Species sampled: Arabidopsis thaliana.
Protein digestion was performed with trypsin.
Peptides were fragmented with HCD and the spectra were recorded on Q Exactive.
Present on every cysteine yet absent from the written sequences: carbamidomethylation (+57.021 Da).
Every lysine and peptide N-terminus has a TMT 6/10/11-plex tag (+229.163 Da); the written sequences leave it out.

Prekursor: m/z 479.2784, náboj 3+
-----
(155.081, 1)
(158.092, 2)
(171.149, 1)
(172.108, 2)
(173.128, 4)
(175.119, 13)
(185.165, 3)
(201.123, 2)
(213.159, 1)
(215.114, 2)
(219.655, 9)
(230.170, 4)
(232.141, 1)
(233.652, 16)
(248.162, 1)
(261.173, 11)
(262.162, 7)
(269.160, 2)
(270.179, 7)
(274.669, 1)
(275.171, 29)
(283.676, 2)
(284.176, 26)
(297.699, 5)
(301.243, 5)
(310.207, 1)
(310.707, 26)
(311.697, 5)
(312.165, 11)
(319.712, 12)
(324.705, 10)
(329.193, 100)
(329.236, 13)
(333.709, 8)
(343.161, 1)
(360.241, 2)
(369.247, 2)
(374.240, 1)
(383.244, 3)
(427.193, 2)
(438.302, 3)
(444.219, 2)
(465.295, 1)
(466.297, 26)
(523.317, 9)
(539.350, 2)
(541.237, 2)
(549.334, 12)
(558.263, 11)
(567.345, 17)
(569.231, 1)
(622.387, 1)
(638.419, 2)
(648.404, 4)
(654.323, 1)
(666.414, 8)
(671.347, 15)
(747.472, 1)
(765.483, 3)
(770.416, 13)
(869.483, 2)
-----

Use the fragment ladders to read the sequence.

With m/z 479.2784 and charge 3+, the precursor has a neutral mass of 1434.813 Da.

Take water plus a proton (19.018) as the start and read the y series from the C-terminus:
y1 175.119: +156.101 = R
y2 232.141: +57.022 = G
y3 329.193: +97.052 = P
y4 444.219: +115.026 = D
y5 558.263: +114.044 = N
y6 671.347: +113.084 = L/I
y7 770.416: +99.069 = V
y8 869.483: +99.067 = V
Step from the last y ion to MH+: 566.34 = an unread stretch

b-ion ladder, read starting at the N-terminus, from a single proton (1.007):
b1 329.236: +328.229 = V with the terminal +229.16
b2 466.297: +137.061 = H
b3 567.345: +101.048 = T
b4 666.414: +99.069 = V
b5 765.483: +99.069 = V

Assigned peptide VHTVVLNDPGR, theoretical mass 1434.815 Da. These steps cannot tell L from I.

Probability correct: 99%
Marked peaks: 155.081 (internal PG) | 158.092 (y1-NH3+) | 173.128 (internal TV-CO) | 175.119 (y1+) | 185.165 (internal VL-CO) | 201.123 (internal TV) | 213.159 (internal VL) | 215.114 (y2-NH3+) | 230.170 (cleaved tag) | 232.141 (y2+) | 233.652 (b2++) | 275.171 (b3-H2O++) | 284.176 (b3++) | 301.243 (a1+) | 312.165 (y3-NH3+) | 324.705 (b4-H2O++) | 329.193 (y3+) | 329.236 (b1+) | 333.709 (b4++) | 343.161 (internal LND) | 374.240 (b5-H2O++) | 383.244 (b5++) | 427.193 (y4-NH3+) | 438.302 (a2+) | 444.219 (y4+) | 466.297 (b2+) | 539.350 (a3+) | 541.237 (y5-NH3+) | 549.334 (b3-H2O+) | 558.263 (y5+) | 567.345 (b3+) | 638.419 (a4+) | 648.404 (b4-H2O+) | 654.323 (y6-NH3+) | 666.414 (b4+) | 671.347 (y6+) | 747.472 (b5-H2O+) | 765.483 (b5+) | 770.416 (y7+) | 869.483 (y8+)